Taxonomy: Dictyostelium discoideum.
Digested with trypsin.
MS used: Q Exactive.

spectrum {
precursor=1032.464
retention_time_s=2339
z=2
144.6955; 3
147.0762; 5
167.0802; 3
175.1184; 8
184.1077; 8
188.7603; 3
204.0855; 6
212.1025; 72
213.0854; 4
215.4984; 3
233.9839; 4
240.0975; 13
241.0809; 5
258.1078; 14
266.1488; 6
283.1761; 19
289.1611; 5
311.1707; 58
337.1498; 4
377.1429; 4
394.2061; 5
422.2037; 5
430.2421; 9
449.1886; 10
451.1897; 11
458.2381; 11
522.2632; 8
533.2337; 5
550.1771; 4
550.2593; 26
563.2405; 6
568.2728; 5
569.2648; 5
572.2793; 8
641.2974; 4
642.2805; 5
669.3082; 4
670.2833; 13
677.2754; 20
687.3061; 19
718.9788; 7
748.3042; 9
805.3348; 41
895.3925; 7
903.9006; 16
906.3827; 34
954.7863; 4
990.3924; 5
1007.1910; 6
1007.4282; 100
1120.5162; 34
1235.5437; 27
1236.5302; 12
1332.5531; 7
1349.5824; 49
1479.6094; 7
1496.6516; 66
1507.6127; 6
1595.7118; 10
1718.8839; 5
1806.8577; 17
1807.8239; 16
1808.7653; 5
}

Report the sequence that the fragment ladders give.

The precursor appears at m/z 1032.464 with charge 2+; its neutral mass is 2062.913 Da.

y series, read from the C-terminus, starting from water plus a proton (19.018):
y1 175.1184: +156.1006 = R
y2 289.1611: +114.0427 = N
y3 449.1886: +160.0275 = C(+57.02)
y4 563.2405: +114.0519 = N
y5 677.2754: +114.0349 = N
y 805.3348: +128.0594 = a mass that would fit Q, or A + G
y 906.3827: +101.0479 = T
y 1007.4282: +101.0455 = T
y 1120.5162: +113.0880 = L/I
y 1235.5437: +115.0275 = D
y 1349.5824: +114.0387 = N
y 1496.6516: +147.0692 = F
y 1595.7118: +99.0602 = V
From the end of the y ladder to the whole peptide (MH+): 468.21 = a gap (residues unknown)

The b-ion series, read from the N-terminus, with a start of 1.007 (one proton):
b2 258.1078: +257.1005 = a mass that would fit A + W, or C(+57.02) + P, or E + Q
b 568.2728: +310.1650 = a gap (residues unknown)

Across the two ladders, b 258.1078 to the complement of y 1595.7118: 211.11 = a mass that would fit N + P

What the steps support is [gap 257.1005][gap 211.11]VFNDLTT[gap 128.0594]NNC[+57.0215]NR; they leave the rest open. L = Leu or Ile.

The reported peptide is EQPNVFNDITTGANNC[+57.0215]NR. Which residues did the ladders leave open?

257.1005 Da is EQ, whose residues add up to 257.101.
211.11 Da is PN, whose residues add up to 211.096.
128.0594 Da is GA, whose residues add up to 128.059.
Whole peptide: calculated 2062.913 Da, measured 2062.913.

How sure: 0.99
Interpreted peaks:
  175.1184 y1+
  289.1611 y2+
  449.1886 y3+
  563.2405 y4+
  677.2754 y5+
  805.3348 y7+
  906.3827 y8+
  1007.4282 y9+
  1120.5162 y10+
  1235.5437 y11+
  1349.5824 y12+
  1496.6516 y13+
  1595.7118 y14+
  903.9006 y16++
  258.1078 b2+
  568.2728 b5+
  990.3924 y9-NH3+
  1332.5531 y12-NH3+
  1479.6094 y13-NH3+
  895.3925 y16-NH3++
  240.0975 b2-H2O+
  241.0809 b2-NH3+
  337.1498 b3-H2O+
  451.1897 b4-H2O+
  550.2593 b5-H2O+
  184.1077 internal PN-CO
  212.1025 internal PN
  311.1707 internal PNV
  377.1429 internal FND
  458.2381 internal PNVF
  572.2793 internal PNVFN
  687.3061 internal PNVFND